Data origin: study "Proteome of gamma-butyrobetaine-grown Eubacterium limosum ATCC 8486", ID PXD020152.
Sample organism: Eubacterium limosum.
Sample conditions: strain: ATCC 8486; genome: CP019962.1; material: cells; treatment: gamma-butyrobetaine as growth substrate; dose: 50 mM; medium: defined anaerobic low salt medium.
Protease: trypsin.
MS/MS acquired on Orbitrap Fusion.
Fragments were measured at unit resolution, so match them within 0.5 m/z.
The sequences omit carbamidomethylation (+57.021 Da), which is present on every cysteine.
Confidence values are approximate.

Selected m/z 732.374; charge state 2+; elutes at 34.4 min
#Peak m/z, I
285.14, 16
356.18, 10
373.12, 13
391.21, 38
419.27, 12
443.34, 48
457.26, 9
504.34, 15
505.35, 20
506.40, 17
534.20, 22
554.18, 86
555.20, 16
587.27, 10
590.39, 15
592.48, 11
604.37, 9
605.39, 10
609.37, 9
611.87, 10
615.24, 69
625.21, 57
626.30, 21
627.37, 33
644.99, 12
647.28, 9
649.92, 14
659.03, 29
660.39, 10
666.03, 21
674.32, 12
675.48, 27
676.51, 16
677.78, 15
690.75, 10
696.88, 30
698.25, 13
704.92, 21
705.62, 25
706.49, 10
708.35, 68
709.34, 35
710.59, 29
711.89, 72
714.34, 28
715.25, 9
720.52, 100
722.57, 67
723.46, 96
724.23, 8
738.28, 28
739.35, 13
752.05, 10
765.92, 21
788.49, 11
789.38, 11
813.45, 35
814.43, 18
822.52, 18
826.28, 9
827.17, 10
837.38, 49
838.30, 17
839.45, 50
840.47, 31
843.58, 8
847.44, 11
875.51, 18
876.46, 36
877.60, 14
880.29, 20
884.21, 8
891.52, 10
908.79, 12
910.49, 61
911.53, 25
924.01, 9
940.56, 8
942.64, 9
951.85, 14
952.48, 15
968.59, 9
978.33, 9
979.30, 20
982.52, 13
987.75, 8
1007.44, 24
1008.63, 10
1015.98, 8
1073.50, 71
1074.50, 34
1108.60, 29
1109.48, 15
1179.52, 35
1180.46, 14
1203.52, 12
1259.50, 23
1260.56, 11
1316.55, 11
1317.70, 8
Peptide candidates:
1. NAVATGLVLAYGEGE, 99%
Formula: C64H102N16O23 | Theoretical neutral mass: 1462.7304 Da | Matched intensity: 43% | Bond coverage: 8 of 14 | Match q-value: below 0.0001
Peak labels:
285.14 b3+
356.18 b4+
373.12 y4-H2O+
391.21 y4+
457.26 b5+
554.18 y5+
555.20 y5+ isotope
609.37 b7-H2O+
625.21 y6+
626.30 y6+ isotope
627.37 b7+
708.35 b8-H2O+
709.34 b8-H2O+ isotope
723.46 prec-H2O++
738.28 y7+
739.35 y7+ isotope
837.38 y8+
838.30 y8+ isotope
839.45 b9+
840.47 b9+ isotope
910.49 b10+
911.53 b10+ isotope
1007.44 y10+
1008.63 y10+ isotope
1073.50 b11+
1074.50 b11+ isotope
1108.60 y11+
1109.48 y11+ isotope
1179.52 y12+
1180.46 y12+ isotope